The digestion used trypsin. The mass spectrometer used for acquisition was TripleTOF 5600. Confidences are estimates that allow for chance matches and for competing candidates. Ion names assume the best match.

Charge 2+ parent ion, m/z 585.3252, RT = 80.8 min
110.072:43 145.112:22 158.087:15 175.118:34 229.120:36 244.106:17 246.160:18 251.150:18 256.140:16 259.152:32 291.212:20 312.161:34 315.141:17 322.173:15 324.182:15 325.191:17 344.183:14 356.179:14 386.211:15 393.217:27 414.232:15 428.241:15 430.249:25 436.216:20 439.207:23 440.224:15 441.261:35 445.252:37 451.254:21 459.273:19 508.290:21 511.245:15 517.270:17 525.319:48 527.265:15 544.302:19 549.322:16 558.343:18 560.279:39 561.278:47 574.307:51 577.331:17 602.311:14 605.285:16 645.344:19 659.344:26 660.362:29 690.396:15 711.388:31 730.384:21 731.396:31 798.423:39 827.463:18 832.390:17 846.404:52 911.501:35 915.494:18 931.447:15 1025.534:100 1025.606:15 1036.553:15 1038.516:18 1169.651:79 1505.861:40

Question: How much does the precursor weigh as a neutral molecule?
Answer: Subtract 1.00728 from the m/z and multiply the result by 2: 1168.636 Da.

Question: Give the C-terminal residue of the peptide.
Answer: Arginine [R].

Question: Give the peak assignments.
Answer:
175.118 → y1
525.319 → y5
711.388 → y6
798.423 → y7
911.501 → y8
259.152 → b1
459.273 → b3
645.344 → b4
312.161 → y3-NH3
508.290 → y5-NH3
441.261 → b3-H2O
1169.651 → precursor

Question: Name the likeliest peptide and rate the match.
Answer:
* [iTRAQ4plex]-NLSWPVGPR [99%]

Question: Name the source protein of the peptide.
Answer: Uroporphyrinogen-III synthase (DN052_12690, A0A2W1KF24), residues 83 to 91.

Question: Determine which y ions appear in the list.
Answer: y1, y5, y6, y7 and y8.

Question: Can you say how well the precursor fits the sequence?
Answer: Against the calculated m/z of 585.3310, the error is -9.9 ppm.

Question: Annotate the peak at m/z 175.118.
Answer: m/z 175.118 corresponds to y1, i.e. the last residue (R), charge 1+.